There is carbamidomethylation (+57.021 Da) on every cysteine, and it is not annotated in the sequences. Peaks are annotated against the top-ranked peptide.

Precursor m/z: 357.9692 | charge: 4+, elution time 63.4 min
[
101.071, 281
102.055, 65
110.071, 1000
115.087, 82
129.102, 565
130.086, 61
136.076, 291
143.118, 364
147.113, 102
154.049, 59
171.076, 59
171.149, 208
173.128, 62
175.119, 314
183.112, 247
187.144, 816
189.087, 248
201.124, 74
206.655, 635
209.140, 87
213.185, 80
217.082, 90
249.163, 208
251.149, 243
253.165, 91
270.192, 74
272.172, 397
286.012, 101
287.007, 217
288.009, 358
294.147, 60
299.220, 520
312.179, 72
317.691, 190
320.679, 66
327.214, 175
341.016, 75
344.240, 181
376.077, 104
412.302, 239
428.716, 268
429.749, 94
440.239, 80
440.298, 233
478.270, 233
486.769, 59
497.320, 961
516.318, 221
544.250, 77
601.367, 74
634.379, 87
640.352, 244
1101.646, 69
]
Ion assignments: 101.071 = imm(Q); 110.071 = imm(H); 175.119 = y1; 249.163 = y4^2; 253.165 = b2-NH3; 270.192 = b2; 272.172 = y2; 299.220 = a3; 317.691 = y5^2; 327.214 = b3; 412.302 = a4; 429.749 = y7-NH3^2; 440.298 = b4; 486.769 = y8-NH3^2; 497.320 = y4; 634.379 = y5
Proposed peptide: IRGINQLHPKPR
Match confidence: 99%
Formula: C63H109N23O15 | Monoisotopic mass: 1427.8473 Da | Explained intensity: 41% | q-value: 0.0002 | Source protein: Large ribosomal subunit protein uL30 (rpl-7, O01802) | Position in protein: 91-102 | Observed mass: 1427.848 Da

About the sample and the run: The sample is from Caenorhabditis elegans. Recorded for this sample: material: whole animals, neuronal proteins labelled by TurboID; genotype: pkc-1(nj3) loss of function; pan-neuronal TurboID; time: young adult; extract: streptavidin-enriched proteins, total peptides. Enzymatic digestion was performed using trypsin. The measurements used Q Exactive HF as the mass spectrometer and HCD for fragmentation.